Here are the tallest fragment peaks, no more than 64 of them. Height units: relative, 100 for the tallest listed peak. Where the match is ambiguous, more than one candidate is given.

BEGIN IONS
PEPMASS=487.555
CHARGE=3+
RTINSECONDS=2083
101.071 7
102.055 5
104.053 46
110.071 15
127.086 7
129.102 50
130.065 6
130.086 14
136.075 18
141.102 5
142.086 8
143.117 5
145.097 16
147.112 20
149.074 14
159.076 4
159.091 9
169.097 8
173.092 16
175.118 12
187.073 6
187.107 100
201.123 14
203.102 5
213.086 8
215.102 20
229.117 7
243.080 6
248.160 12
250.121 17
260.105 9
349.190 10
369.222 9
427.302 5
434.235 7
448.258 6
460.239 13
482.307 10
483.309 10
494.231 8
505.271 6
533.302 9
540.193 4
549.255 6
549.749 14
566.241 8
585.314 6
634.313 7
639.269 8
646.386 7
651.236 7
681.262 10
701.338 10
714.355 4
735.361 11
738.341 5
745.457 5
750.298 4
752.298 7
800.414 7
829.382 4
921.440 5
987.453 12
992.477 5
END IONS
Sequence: DVMQGTDEHVVCK
ID confidence: 0.99
Backbone bonds with an ion: 9 of 12
From protein: Immunoglobulin heavy constant mu (IGHM, P01871)
Protein's organism: Homo sapiens
Stretches of unproven order: D1-V2, M3-Q4, G5-T6
Identified fragments: a2 187.107, y1-H2O 129.102, imm(M) 104.053, b2 215.102, y1 147.112, y2 250.121, imm(H) 110.071, y10-NH3++ 549.749, y1-NH3 130.086, y9 987.453, y3 349.190, internal MQ 260.105, y9++ 494.231, imm(Q) 101.071, y4 448.258, y5 585.314, y10-H2O++ 549.255, imm(E) 102.055, internal GT 159.076, y7 829.382, y6 714.355

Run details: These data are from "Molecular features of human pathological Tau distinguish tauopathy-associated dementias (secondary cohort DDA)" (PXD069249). Sample origin: Homo sapiens. The sample: material: brain tissue, Brodmann area 39; extract: sarkosyl-insoluble fraction; clinical group: progressive supranuclear palsy. The peptides result from digestion with trypsin. Tandem mass spectra were obtained on Q Exactive HF by means of HCD fragmentation.